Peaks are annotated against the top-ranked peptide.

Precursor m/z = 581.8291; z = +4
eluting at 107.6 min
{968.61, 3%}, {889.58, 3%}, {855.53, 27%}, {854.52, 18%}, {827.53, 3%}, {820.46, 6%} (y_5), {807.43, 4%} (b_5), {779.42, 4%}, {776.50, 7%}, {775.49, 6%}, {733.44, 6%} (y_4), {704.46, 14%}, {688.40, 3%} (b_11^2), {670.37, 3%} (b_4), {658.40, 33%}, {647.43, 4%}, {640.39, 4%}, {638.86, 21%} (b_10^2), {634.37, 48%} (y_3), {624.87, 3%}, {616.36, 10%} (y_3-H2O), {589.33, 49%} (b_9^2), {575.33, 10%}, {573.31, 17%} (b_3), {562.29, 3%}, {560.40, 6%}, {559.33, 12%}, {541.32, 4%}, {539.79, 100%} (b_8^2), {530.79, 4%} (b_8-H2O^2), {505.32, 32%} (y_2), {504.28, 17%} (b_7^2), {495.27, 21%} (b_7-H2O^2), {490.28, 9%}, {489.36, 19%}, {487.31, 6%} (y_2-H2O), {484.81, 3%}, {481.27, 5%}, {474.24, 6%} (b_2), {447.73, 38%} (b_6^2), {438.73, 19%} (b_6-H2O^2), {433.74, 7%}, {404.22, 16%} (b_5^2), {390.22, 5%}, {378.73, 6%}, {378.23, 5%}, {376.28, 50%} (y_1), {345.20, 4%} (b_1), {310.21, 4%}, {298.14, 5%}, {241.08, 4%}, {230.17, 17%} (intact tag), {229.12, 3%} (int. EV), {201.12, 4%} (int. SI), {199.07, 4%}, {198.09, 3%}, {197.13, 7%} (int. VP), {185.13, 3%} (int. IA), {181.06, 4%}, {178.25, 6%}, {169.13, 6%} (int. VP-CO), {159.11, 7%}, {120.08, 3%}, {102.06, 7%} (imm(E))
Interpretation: (tmt)-DEVPHSIAVVVESVEEK(tmt)
Match probability: 0.99
Close rivals: none
Elemental formula: C97[13C]8H172N22[15N]2O34; Explained intensity: 67%; Backbone bonds with an ion: 16 of 16; Organism: Desulfitobacterium hafniense; Residues the ladder does not order: none
Apparently also in the isolation window: (tmt)-DLTVPVLAGSALK(tmt), 3+, precursor 581.37. Ions: 489.36 -> y_2 | 559.33 -> b_3 | 560.40 -> y_3 | 647.43 -> y_4 | 658.40 -> b_4 | 704.46 -> y_5 | 775.49 -> y_6 | 854.52 -> b_6

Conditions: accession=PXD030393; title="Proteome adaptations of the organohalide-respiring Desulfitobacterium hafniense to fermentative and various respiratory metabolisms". Organism: Desulfitobacterium hafniense DCB-2. Sample conditions: strain: DCB-2; material: cells; extract: OFF-Gel peptide fraction; fraction: 01. The protein sample was treated with trypsin for digestion. Measured on Orbitrap Fusion Lumos (HCD).